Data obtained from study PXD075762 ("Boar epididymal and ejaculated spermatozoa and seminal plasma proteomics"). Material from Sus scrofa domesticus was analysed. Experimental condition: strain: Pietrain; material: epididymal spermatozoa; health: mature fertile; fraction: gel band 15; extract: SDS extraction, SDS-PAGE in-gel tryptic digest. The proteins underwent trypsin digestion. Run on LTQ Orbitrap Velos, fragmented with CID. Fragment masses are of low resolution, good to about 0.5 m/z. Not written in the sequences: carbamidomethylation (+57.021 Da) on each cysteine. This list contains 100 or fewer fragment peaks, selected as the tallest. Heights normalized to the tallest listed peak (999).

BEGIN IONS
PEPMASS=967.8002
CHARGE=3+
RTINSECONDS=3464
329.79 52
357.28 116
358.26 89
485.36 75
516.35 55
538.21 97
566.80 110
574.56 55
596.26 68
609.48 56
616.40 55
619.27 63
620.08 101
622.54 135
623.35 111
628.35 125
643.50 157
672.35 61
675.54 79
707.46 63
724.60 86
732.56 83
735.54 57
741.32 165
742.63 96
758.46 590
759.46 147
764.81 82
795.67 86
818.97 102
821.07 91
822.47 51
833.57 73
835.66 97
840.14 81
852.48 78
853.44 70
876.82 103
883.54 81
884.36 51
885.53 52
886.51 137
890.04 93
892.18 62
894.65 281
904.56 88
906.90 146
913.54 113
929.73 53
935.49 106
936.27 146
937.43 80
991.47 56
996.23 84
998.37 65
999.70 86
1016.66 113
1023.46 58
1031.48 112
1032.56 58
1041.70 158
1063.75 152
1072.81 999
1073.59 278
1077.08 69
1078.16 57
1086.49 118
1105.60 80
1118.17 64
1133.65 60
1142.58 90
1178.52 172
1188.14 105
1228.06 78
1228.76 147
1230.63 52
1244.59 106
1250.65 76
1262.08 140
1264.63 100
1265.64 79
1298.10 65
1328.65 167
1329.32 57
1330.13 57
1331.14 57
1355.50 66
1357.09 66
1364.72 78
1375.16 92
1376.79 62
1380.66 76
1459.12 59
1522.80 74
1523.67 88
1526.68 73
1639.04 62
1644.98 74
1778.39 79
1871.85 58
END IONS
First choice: LATDKNDPHLCDFIETHYLDEQVK (99%)
PTMs: only the fixed ones; Molecular formula: C127H193N33O43S; Precursor mass error: +4.7 ppm; Explained intensity: 41%; Cleavages seen: 15 of 23; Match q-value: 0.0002; Neutral mass: 2900.379 Da; Order not shown by the fragments: L1-A2, T3-N6, P8-L10, D20-E21, V23-K24
Labelled peaks:
ion	m/z
y4-H2O	485.36
y8^2	516.35
b6	643.50
b18^3	724.60
b7	758.46
b7 13C	759.46
b13^2	764.81
y13^2	818.97
b14^2	821.07
b15^2	885.53
b22^3	886.51
y14-H2O^2	890.04
y7	894.65
y22^3	906.90
b16^2	936.27
y8	1031.48
y8 13C	1032.56
y17-H2O^2	1063.75
y17^2	1072.81
b18-H2O^2	1077.08
b18^2	1086.49
b10	1105.60
b19-H2O^2	1133.65
b19^2	1142.58
b21^2	1264.63
b22^2	1328.65
b12	1380.66